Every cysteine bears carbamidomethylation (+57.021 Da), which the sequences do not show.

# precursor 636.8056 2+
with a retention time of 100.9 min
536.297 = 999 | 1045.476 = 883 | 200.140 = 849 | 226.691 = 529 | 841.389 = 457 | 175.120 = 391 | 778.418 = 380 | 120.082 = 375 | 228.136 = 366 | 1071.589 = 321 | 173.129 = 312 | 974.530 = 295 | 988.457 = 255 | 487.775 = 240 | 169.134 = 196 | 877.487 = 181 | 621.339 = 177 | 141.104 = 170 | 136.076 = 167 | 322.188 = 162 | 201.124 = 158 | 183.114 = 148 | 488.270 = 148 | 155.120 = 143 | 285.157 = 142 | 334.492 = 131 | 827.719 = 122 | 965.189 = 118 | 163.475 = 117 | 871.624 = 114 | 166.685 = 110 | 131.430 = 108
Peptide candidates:
- NLGFGM(diox)GIEFR: 90%
PTMs: dioxidation on M6
Bond coverage: 6 of 10
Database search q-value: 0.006
From protein: FACT complex subunit SPT16 (SUPT16H, Q9Y5B9)
Position in protein: 347-357
Observed mass: 1271.597 Da
Assignments:
* 120.082 = F immonium
* 175.120 = y1+
* 200.140 = a2+
* 228.136 = b2+
* 285.157 = b3+
* 322.188 = y2+
* 621.339 = y5+
* 841.389 = y7+
* 988.457 = y8+
* 1045.476 = y9+

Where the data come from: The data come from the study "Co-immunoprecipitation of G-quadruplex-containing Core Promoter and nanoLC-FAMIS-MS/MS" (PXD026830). Species sampled: Homo sapiens. Cleaved with trypsin. The peptide ions were fragmented by HCD; the mass spectrometer was Orbitrap Exploris 480.